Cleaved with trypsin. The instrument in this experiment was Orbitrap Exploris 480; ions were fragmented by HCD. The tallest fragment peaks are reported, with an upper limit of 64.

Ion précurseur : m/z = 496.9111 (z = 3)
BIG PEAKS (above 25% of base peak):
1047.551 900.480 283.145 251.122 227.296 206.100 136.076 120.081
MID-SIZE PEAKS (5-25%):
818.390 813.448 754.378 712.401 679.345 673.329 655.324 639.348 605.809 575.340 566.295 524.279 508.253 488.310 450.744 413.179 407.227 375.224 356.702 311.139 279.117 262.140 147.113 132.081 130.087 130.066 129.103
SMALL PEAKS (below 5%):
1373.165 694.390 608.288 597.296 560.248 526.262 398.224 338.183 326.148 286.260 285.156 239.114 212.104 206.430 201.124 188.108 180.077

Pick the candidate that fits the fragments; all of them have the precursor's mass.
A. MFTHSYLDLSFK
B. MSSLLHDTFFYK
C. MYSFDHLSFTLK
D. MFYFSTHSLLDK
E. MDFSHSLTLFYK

It is D, MFYFSTHSLLDK.

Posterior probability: 0.99
Matched peaks: 251.12: a2, 136.08: Imm-Y, 120.08: Imm-F, 283.15: internal FY-CO, 900.48: y8, 1047.55: y9, 262.14: y2, 129.10: y1-H2O, 524.28: y9++, 311.14: internal FY, 147.11: y1, 575.34: y5, 605.81: y10++, 813.45: y7, 130.09: y1-NH3, 450.74: y8++, 279.12: b2, 712.40: y6, 375.22: y3, 488.31: y4, 407.23: y7++, 413.18: internal STHS, 356.70: y6++, 679.35: y11++, 338.18: internal HSL, 398.22: y7-H2O++, 597.30: y10-NH3++, 201.12: internal SL, 326.15: internal STH, 239.11: internal TH, 694.39: y6-H2O